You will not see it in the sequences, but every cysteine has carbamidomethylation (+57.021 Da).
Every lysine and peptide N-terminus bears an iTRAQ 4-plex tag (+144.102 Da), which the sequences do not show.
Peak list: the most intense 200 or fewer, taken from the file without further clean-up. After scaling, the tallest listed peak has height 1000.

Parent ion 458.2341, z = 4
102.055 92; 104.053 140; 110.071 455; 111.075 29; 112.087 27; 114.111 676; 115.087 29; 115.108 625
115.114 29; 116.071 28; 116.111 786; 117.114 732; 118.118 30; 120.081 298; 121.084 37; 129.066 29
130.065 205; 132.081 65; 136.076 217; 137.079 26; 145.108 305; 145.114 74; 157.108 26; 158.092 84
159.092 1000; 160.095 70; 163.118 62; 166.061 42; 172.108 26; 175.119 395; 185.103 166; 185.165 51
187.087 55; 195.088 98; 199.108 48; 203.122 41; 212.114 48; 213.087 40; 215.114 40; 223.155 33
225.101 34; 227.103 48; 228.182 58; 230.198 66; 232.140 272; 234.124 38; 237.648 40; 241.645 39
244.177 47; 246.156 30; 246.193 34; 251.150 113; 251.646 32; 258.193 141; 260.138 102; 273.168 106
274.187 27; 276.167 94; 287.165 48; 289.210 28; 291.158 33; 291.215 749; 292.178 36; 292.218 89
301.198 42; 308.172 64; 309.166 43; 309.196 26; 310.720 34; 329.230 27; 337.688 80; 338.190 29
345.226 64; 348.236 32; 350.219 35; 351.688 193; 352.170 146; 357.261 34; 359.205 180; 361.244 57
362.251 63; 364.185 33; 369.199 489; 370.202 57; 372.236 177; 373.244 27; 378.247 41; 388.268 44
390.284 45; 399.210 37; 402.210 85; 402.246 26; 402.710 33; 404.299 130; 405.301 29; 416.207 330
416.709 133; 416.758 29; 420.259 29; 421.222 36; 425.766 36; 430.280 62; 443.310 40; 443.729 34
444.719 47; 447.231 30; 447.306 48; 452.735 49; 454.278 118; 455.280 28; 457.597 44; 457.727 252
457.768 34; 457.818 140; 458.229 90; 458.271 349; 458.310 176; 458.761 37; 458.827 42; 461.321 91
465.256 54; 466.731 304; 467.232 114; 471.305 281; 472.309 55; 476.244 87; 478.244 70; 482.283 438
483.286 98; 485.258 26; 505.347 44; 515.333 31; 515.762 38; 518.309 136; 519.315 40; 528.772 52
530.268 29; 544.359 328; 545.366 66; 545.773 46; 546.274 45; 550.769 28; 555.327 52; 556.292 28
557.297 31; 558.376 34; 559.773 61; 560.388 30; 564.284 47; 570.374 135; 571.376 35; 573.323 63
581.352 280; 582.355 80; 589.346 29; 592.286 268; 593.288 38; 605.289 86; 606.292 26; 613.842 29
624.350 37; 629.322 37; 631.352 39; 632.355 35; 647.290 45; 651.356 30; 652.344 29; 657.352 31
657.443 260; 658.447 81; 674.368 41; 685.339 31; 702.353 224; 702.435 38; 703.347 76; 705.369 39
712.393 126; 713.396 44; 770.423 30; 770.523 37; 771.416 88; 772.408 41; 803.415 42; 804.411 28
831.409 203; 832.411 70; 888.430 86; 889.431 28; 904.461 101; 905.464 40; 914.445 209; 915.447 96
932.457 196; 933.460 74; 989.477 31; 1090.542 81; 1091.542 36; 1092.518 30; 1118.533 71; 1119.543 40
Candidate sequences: {"RNSAEETWMVIHGR": 0.99}
PTMs: only the fixed ones | Formula: C75[13C]3H124N25[15N]O23S | Monoisotopic mass: 1828.9124 Da | Backbone bonds with an ion: 11 of 13 | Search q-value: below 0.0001 | Protein match: Cytochrome b5 type B (Cyb5b, Q9CQX2) | Residues whose order the peaks leave open: R1-S3
Annotated peaks: 175.12 (y1), 232.14 (y2), 369.20 (y3), 185.10 (y3(2+)), 482.28 (y4), 241.65 (y4(2+)), 581.35 (y5), 712.39 (y6), 251.65 (b3(2+)), 573.32 (b4), 287.17 (b4(2+)), 351.69 (b5(2+)), 831.41 (b6), 416.21 (b6(2+)), 932.46 (b7), 466.73 (b7(2+)), 1118.53 (b8), 559.77 (b8(2+)), 157.11 (y1-H2O), 158.09 (y1-NH3), 215.11 (y2-NH3), 352.17 (y3-NH3), 465.26 (y4-NH3), 485.26 (b3-NH3), 556.29 (b4-NH3), 685.34 (b5-NH3), 914.45 (b7-H2O), 550.77 (b8-H2O(2+)), 803.42 (a6), 904.46 (a7), 1090.54 (a8), 195.09 (int(HG)), 223.16 (int(IH-CO)), 251.15 (int(IH)), 308.17 (int(IHG)), 350.22 (int(VIH)), 102.06 (imm(E)), 104.05 (imm(M)), 110.07 (imm(H)), 112.09 (imm(R-NH3)), 159.09 (imm(W)), 145.11 (intact tag), 114.11 (tag reporter), 115.11 (tag reporter), 115.11 (tag reporter), 116.11 (tag reporter), 117.11 (tag reporter), 111.08 (imm(H) M+1), 118.12 (tag reporter M+1), 160.10 (imm(W) M+1), 370.20 (y3 M+1), 416.71 (b6(2+) M+1), 467.23 (b7(2+) M+1), 483.29 (y4 M+1), 582.36 (y5 M+1), 713.40 (y6 M+1), 804.41 (a6 M+1), 832.41 (b6 M+1), 905.46 (a7 M+1), 915.45 (b7-H2O M+1), 933.46 (b7 M+1), 1091.54 (a8 M+1), 1119.54 (b8 M+1)

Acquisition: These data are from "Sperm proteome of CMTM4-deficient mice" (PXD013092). The biological material was derived from Mus musculus. Cleavage enzyme: trypsin. The data come from Q Exactive.